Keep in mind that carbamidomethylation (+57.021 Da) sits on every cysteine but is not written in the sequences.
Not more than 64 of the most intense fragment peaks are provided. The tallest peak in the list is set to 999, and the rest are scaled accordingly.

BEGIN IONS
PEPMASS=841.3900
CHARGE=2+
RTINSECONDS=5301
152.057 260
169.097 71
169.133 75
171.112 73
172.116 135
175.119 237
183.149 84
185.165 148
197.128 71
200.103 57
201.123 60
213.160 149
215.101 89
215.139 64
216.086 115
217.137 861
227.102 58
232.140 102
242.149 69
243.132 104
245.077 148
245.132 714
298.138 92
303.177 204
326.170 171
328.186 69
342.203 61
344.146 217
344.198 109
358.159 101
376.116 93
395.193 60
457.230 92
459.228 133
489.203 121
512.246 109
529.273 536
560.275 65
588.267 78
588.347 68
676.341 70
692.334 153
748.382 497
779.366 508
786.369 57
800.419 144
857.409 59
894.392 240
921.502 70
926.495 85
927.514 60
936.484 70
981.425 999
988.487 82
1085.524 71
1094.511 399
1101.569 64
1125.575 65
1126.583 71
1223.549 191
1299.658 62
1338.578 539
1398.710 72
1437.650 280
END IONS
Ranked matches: {"MLVDEISDSYPEAGR": "99%"}
Mods: none
Molecular formula: C71H112N18O27S
Calculated mass: 1680.7665 Da
Explained intensity: 71%
Backbone bonds with an ion: 12 of 14
Neutral mass: 1680.765 Da
Stretches of unproven order: M1-L2, P11-E12
Identified fragments: 175.119 y1; 232.140 y2; 303.177 y3; 529.273 y5; 692.334 y6; 779.366 y7; 894.392 y8; 981.425 y9; 1094.511 y10; 1223.549 y11; 1338.578 y12; 1437.650 y13; 245.132 b2; 344.198 b3; 459.228 b4; 588.267 b5; 512.246 y5-NH3; 217.137 a2; 560.275 a5; 185.165 int(LV-CO); 201.123 int(IS); 213.160 int(LV); 215.101 int(VD); 215.139 int(EI-CO); 227.102 int(PE); 243.132 int(EI); 245.077 int(DE); 298.138 int(PEA); 328.186 int(LVD); 344.146 int(VDE); 358.159 int(DEI); 457.230 int(LVDE)

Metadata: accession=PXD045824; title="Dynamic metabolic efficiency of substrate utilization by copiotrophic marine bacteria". The study's record names Alteromonas macleodii and Ruegeria pomeroyi DSS-3. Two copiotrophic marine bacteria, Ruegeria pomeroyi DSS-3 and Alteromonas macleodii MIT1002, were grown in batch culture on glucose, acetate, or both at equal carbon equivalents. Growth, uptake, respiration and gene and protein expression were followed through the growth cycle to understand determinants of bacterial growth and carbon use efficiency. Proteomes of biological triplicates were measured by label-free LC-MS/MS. Experimental condition: strain: DSS-3; material: cells; medium: glucose + acetate. Protein cleavage by trypsin. Measurements were performed with Orbitrap Fusion as the instrument.